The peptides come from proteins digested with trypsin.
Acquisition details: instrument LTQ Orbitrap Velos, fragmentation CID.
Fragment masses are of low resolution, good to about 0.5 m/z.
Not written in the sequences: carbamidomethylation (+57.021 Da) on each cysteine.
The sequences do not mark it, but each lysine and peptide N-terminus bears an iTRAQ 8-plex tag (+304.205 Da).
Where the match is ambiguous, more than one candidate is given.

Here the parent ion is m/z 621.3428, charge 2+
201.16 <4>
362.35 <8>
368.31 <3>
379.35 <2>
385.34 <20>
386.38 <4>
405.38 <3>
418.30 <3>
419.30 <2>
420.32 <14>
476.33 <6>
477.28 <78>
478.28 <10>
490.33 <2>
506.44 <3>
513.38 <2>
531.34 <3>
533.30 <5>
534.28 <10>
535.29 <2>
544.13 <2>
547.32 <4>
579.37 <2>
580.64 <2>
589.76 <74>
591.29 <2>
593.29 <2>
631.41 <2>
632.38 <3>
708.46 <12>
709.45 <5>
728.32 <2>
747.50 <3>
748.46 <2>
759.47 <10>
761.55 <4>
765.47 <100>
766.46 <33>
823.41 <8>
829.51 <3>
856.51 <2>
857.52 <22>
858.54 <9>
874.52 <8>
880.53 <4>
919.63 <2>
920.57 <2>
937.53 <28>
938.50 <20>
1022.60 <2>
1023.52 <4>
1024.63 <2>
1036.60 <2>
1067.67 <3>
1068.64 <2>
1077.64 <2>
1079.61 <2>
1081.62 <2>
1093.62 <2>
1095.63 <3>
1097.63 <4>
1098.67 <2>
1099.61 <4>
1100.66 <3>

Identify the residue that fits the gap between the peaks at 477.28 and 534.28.
The residue matching the gap of 57.00 is glycine (G), residue mass 57.02.

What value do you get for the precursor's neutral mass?
1240.671 Da = 2 × (m/z − 1.00728).

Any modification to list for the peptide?
No modification to report.

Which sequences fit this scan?
GDGPPEPLR
Confidence: 99%
Not ruled out: -

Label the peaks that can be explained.
y3+ (385.34), y6+ (708.46), y7+ (765.47), y8+ (880.53), b1+ (362.35), b2+ (477.28), b3+ (534.28), b4+ (631.41), b6+ (857.52), b8+ (1067.67), y3-NH3+ (368.31), y7-H2O+ (747.50), b7-NH3+ (937.53), a3+ (506.44), a6+ (829.51), y3+ isotope (386.38), b2+ isotope (478.28), b3+ isotope (535.29), y6+ isotope (709.45), y7+ isotope (766.46), b6+ isotope (858.54), b7-NH3+ isotope (938.50), b8+ isotope (1068.64)

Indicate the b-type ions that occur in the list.
b1, b2, b3, b4, b6 and b8.

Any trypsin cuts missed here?
No site was missed.